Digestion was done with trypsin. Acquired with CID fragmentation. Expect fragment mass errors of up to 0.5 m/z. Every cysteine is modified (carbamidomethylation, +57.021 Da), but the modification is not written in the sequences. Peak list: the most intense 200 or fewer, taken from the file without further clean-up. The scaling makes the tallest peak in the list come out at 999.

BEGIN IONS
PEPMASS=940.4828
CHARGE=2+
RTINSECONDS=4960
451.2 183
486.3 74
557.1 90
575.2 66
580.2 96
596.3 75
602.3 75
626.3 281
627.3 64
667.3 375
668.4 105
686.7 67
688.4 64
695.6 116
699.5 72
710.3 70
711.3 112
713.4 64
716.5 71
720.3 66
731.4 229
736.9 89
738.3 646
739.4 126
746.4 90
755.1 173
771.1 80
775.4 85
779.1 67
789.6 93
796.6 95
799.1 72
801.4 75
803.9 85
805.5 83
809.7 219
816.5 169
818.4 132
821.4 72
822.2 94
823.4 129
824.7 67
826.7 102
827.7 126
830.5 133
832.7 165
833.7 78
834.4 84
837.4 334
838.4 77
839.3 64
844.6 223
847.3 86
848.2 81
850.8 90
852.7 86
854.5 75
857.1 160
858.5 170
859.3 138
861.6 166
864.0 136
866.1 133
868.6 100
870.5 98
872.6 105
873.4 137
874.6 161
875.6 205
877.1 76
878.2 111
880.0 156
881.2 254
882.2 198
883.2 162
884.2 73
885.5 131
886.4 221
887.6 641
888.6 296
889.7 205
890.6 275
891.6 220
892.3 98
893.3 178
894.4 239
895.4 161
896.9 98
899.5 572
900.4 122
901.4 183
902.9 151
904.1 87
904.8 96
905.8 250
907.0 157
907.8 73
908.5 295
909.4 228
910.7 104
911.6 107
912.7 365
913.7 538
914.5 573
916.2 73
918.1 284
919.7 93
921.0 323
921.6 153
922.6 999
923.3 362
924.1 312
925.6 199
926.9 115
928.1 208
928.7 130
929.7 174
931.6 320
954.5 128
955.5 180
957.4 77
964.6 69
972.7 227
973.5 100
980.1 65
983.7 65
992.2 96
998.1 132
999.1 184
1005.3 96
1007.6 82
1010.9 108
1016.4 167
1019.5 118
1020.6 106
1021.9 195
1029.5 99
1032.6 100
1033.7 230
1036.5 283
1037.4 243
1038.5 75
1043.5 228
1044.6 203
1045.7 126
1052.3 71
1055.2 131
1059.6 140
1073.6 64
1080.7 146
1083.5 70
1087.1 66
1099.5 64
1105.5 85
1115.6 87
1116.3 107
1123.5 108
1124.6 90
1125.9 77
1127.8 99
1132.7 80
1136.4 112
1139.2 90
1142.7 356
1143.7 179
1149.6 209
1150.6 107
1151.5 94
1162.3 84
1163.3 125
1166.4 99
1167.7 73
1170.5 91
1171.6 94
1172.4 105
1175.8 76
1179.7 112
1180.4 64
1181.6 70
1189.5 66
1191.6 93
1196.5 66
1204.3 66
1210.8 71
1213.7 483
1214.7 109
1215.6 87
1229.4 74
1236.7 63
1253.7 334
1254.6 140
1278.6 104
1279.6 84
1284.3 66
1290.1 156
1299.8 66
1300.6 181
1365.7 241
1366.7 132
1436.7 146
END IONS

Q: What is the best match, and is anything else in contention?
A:
#1 LQAMASELQAVASEYLR	99%

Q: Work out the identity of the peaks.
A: y3+ 451.2, y4+ 580.2, b6+ 602.3, y5+ 667.3, y5+ M+1 668.4, b7-H2O+ 713.4, y6-H2O+ 720.3, b7+ 731.4, y6+ 738.3, y6+ M+1 739.4, y7+ 837.4, y7+ M+1 838.4, y8+ 908.5, p-H2O++ 931.6, b9-H2O+ 954.5, y9+ 1036.5, b10+ 1043.5, b11+ 1142.7, b11+ M+1 1143.7, y10+ 1149.6, y10+ M+1 1150.6, b12-NH3+ 1196.5, b12+ 1213.7, b12+ M+1 1214.7, y11+ 1278.6, y11+ M+1 1279.6, b13+ 1300.6, y12+ 1365.7, y12+ M+1 1366.7, y13+ 1436.7

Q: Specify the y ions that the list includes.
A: y3, y4, y5, y6, y7, y8, y9, y10, y11, y12 and y13.

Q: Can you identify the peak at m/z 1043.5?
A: m/z 1043.5 = b10+; the first 10 residues (LQAMASELQA), charge 1+.